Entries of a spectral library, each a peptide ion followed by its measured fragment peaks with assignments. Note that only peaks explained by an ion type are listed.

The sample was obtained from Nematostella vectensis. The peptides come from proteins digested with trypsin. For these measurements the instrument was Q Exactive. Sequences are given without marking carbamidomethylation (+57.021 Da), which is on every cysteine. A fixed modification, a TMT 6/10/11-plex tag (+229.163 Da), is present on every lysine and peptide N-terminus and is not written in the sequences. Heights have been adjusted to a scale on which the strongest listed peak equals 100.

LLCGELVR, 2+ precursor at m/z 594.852
102.055 8 imm E
112.087 9 imm R-NH3
157.108 3 y1-H2O
158.092 14 y1-NH3
175.118 100 y1
185.164 4 int LV-CO
187.071 4 int GE
213.159 3 int LV
230.169 52 tag ion
257.160 7 y2-NH3
274.186 3 y2
315.258 12 a1
343.253 21 b1
347.100 5 int CGE
370.244 3 y3-NH3
387.270 12 y3
456.337 10 b2
460.185 4 int LCGE
616.366 8 b3
673.388 8 b4
733.364 10 y6
774.435 9 a5
802.429 51 b5
846.447 19 y7
887.521 4 a6
915.514 23 b6
1014.575 4 b7
Certainty: 0.99

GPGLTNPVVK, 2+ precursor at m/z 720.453
155.081 4 int PG
169.133 5 int PV-CO
197.128 4 int PV
216.097 3 int TN
230.169 100 tag ion
259.196 11 a1
268.165 3 int PGL
287.191 41 b1
311.170 3 int NPV
376.274 77 y1
384.243 3 b2
413.269 4 a3
441.264 15 b3
475.343 39 y2
483.254 6 int PGLTN
526.353 24 a4
554.348 33 b4
574.411 6 y3
577.359 7 y9++
627.402 7 a5
637.383 4 b5-H2O
655.395 24 b5
671.463 91 y4
741.442 11 a6
751.428 4 b6-H2O
768.484 3 y5-NH3
769.438 76 b6
785.505 26 y5
866.490 7 b7
886.552 21 y6
937.563 12 a8
965.558 31 b8
999.639 5 y7
1036.634 5 a9
1056.659 4 y8
1064.627 26 b9
1153.712 19 y9
Certainty: 0.99

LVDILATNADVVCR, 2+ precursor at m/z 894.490
112.086 7 imm R-NH3
158.090 7 y1-NH3
175.117 37 y1
201.121 10 int DI-CO
229.115 14 int DI
230.167 100 tag ion
315.255 18 a1
318.119 11 y2-NH3
343.250 43 b1
414.322 4 a2
442.317 16 b2
533.280 35 y4
557.343 56 b3
670.425 17 b4
783.509 17 b5
854.546 13 b6
934.425 8 y8
955.589 5 b7
1005.470 15 y9
1118.548 17 y10
1231.630 29 y11
1255.697 11 b10
1346.657 15 y12
1445.724 22 y13
Certainty: 0.99

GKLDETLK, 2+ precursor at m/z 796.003
230.169 100 tag ion
287.190 5 b1
376.274 55 y1
436.783 14 b4++
489.358 15 y2
501.304 5 b5++
551.827 6 b6++
590.405 23 y3
608.368 5 b7++
616.453 8 a2
644.447 21 b2
652.911 9 y7++
701.437 7 y4-H2O
719.447 54 y4
729.536 7 a3
757.531 13 b3
786.997 25 prec-H2O++
834.473 16 y5
872.556 82 b4
947.557 14 y6
973.604 6 a5
1001.598 22 b5
1074.649 5 a6
1084.639 3 b6-H2O
1102.646 19 b6
1187.734 11 a7
1215.730 21 b7
1304.812 3 y7
Certainty: 0.99